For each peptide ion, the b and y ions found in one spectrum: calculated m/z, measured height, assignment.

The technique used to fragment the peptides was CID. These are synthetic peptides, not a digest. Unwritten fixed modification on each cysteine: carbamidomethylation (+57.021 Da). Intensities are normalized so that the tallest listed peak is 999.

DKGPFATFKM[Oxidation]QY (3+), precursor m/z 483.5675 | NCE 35
182.081	120	y1
199.605	1	b4²⁺
244.129	19	b2
273.140	3	b5²⁺
293.139	24	y4²⁺
301.151	5	b3
308.658	49	b6²⁺
310.140	18	y2
359.182	150	b7²⁺
366.673	82	y5²⁺
398.203	7	b4
417.197	234	y6²⁺
432.716	60	b8²⁺
452.715	25	y7²⁺
496.764	7	b9²⁺
526.250	6	y8²⁺
545.272	36	b5
570.281	63	b10²⁺
585.270	153	y4
603.287	24	y10²⁺
616.309	152	b6
634.311	999	b11²⁺
667.334	4	y11²⁺
717.357	52	b7
732.339	119	y5
833.386	29	y6
864.425	9	b8
904.423	2	y7
992.520	8	b9
1139.555	1	b10

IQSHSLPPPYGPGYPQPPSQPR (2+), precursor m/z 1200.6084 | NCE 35
400.230	3	y3
466.241	7	b4
487.262	4	y4
553.273	37	b5
584.315	3	y5
589.304	3	b11²⁺
612.312	5	y11²⁺
637.830	1	b12²⁺
640.823	1	y12²⁺
666.341	195	b13²⁺
666.357	195	b6
681.368	98	y6
722.354	3	y13²⁺
747.872	1	b14²⁺
763.410	20	b7
770.881	4	y14²⁺
796.399	1	b15²⁺
809.426	5	y7
819.407	17	y15²⁺
860.428	7	b16²⁺
860.462	7	b8
867.934	125	y16²⁺
906.479	165	y8
957.481	11	b18²⁺
957.515	11	b9
1000.997	5	b19²⁺
1036.521	35	y19²⁺
1069.542	22	y9
1080.037	17	y20²⁺
1120.579	35	b10
1126.564	11	y10
1144.066	1	y21²⁺
1177.600	52	b11
1223.617	77	y11
1274.653	2	b12
1280.638	55	y12
1331.674	16	b13
1443.702	10	y13
1494.738	92	b14
1540.754	42	y14
1591.790	5	b15
1637.807	101	y15
1719.849	81	b16
1734.860	999	y16
1816.902	3	b17
1847.944	34	y17
1913.954	1	b18
1934.976	16	y18

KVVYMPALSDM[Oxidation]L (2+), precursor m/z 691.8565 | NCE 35
228.171	5	b2
279.137	43	y2
327.239	73	b3
394.164	54	y3
395.220	6	b7²⁺
451.762	9	b8²⁺
481.196	203	y4
490.302	170	b4
495.278	5	b9²⁺
552.792	27	b10²⁺
594.280	124	y5
621.343	919	b5
626.309	225	b11²⁺
665.317	21	y6
718.396	21	b6
762.370	999	y7
789.433	112	b7
893.411	219	y8
902.517	410	b8
989.549	86	b9
1056.474	166	y9
1104.576	65	b10
1155.542	16	y10
1251.611	8	b11
1254.611	5	y11

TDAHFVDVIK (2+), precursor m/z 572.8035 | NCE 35
217.082	57	b2
260.197	86	y2
286.627	8	b5²⁺
287.184	1	y5²⁺
288.119	22	b3
336.161	5	b6²⁺
359.265	334	y3
360.718	43	y6²⁺
393.674	5	b7²⁺
425.178	200	b4
429.248	713	y7²⁺
443.209	17	b8²⁺
474.292	124	y4
499.751	43	b9²⁺
522.280	160	y9²⁺
572.246	3	b5
573.361	19	y5
671.315	109	b6
720.429	999	y6
786.342	447	b7
857.488	220	y7
885.410	335	b8
928.525	114	y8
998.494	302	b9
1043.552	7	y9

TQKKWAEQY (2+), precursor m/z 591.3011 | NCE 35
182.081	71	y1
230.114	531	b2
310.140	244	y2
336.695	4	b5²⁺
358.208	98	b3
372.214	17	b6²⁺
412.701	8	y6²⁺
436.735	58	b7²⁺
439.182	53	y3
476.748	209	y7²⁺
486.303	226	b4
500.764	999	b8²⁺
510.219	532	y4
540.777	97	y8²⁺
672.383	261	b5
696.299	185	y5
743.420	338	b6
824.394	569	y6
872.462	607	b7
952.489	953	y7
1000.521	43	b8
1080.547	3	y8

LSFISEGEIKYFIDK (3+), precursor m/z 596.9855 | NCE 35
188.116	2	y3²⁺
201.123	85	b2
262.140	5	y2
343.181	5	y5²⁺
348.192	46	b3
375.224	5	y3
407.229	999	y6²⁺
461.276	60	b4
463.771	28	y7²⁺
522.292	11	y4
528.292	15	y8²⁺
556.803	62	y9²⁺
621.324	67	y10²⁺
634.332	3	b11²⁺
664.840	678	y11²⁺
677.350	8	b6
685.356	21	y5
721.382	557	y12²⁺
734.372	7	b7
764.408	2	b13²⁺
813.451	9	y6
821.922	9	b14²⁺
838.432	689	y14²⁺
863.415	10	b8
926.535	3	y7
976.499	4	b9
1055.577	1	y8
1104.594	2	b10
1112.599	4	y9
1328.673	2	y11
1414.725	1	b12

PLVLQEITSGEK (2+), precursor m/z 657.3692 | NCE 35
211.144	305	b2
276.155	17	y2
310.213	416	b3
333.177	62	y3
382.195	1	y7²⁺
420.209	221	y4
423.297	164	b4
446.225	13	y8²⁺
502.767	2	y9²⁺
521.257	307	y5
551.355	172	b5
552.301	77	y10²⁺
608.843	9	y11²⁺
634.341	252	y6
680.398	144	b6
763.383	490	y7
793.482	171	b7
891.442	714	y8
894.529	132	b8
981.562	37	b9
1004.526	999	y9
1038.583	10	b10
1103.594	889	y10
1167.626	115	b11
1216.678	71	y11

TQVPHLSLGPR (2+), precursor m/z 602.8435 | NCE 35
175.119	12	y1
230.114	277	b2
265.158	3	y5²⁺
272.172	12	y2
282.150	4	b5²⁺
321.700	4	y6²⁺
329.182	170	b3
329.193	170	y3
382.208	5	b7²⁺
390.230	115	y7²⁺
426.235	8	b4
438.751	201	b8²⁺
438.756	201	y8²⁺
442.277	24	y4
467.261	6	b9²⁺
488.290	199	y9²⁺
529.309	167	y5
563.294	28	b5
642.393	59	y6
676.378	45	b6
763.410	21	b7
779.452	42	y7
876.494	999	b8
876.505	999	y8
933.515	16	b9
975.573	135	y9
1030.568	5	b10
1103.632	1	y10

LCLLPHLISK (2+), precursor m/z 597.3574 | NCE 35
234.145	51	y2
274.122	284	b2
299.190	6	y5²⁺
347.229	47	y3
387.206	487	b3
404.258	4	y7²⁺
460.313	71	y4
460.800	71	y8²⁺
480.789	7	b8²⁺
500.290	162	b4
540.815	206	y9²⁺
597.343	9	b5
597.372	9	y5
694.425	999	y6
734.402	77	b6
807.509	286	y7
847.486	44	b7
920.593	459	y8
960.570	103	b8
1047.602	53	b9
1080.623	11	y9

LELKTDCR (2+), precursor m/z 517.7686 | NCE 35
175.119	52	y1
243.134	210	b2
276.116	6	y4²⁺
293.184	1	b5²⁺
335.150	731	y2
340.163	51	y5²⁺
356.218	47	b3
396.705	999	y6²⁺
430.713	25	b7²⁺
450.177	81	y3
461.227	102	y7²⁺
484.313	52	b4
551.224	518	y4
585.361	24	b5
679.319	238	y5
700.388	593	b6
792.403	225	y6
860.418	74	b7
921.446	6	y7

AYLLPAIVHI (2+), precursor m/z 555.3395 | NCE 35
235.108	148	b2
269.161	18	y2
276.679	1	y5²⁺
325.205	33	y6²⁺
348.192	433	b3
368.229	25	y3
381.747	9	y7²⁺
438.289	25	y8²⁺
461.276	464	b4
481.313	19	y4
489.792	41	b9²⁺
519.821	10	y9²⁺
558.329	1	b5
629.366	11	b6
649.403	999	y6
742.450	23	b7
762.487	228	y7
841.518	14	b8
875.571	193	y8
978.577	7	b9
1038.635	1	y9